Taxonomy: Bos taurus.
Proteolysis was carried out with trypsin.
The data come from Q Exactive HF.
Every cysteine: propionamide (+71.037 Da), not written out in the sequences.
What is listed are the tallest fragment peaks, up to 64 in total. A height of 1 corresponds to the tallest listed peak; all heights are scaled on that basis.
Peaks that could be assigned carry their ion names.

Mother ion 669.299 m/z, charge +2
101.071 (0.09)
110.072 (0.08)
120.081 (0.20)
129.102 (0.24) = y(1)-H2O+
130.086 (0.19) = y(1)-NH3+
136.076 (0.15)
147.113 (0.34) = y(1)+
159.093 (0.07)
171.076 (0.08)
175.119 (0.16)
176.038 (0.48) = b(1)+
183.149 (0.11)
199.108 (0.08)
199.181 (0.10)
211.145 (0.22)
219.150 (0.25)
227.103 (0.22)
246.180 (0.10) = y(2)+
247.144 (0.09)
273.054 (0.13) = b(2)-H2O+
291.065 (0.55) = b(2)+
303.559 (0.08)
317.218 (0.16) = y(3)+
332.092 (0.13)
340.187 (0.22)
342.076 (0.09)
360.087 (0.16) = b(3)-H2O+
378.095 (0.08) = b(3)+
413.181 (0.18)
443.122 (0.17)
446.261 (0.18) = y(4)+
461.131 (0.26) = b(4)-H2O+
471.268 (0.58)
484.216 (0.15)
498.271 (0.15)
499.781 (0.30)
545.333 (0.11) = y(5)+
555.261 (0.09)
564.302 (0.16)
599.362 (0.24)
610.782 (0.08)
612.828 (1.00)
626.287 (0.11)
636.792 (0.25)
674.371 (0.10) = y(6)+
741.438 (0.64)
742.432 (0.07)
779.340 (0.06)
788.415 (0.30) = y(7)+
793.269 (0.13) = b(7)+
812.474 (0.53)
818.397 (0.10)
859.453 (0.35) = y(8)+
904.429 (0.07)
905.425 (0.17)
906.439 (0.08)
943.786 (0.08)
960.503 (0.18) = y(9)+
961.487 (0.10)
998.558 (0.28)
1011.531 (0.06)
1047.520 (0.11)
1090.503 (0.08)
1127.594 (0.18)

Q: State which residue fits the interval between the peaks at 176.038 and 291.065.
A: The match is aspartate (D): gap 115.027, residue mass 115.027.

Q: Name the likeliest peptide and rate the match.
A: [+27.9949]-M[+15.9949]DSTANEVEAVK, 90%

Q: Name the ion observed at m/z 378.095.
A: m/z 378.095 is assigned as b(3)+, that is, the first 3 residues (MDS), charge 1+.

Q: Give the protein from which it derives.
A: Protein disulfide-isomerase (P4HB, P05307), residues 427 to 438.

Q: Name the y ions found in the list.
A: y1, y2, y3, y4, y5, y6, y7, y8 and y9.

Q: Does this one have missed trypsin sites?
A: No missed sites.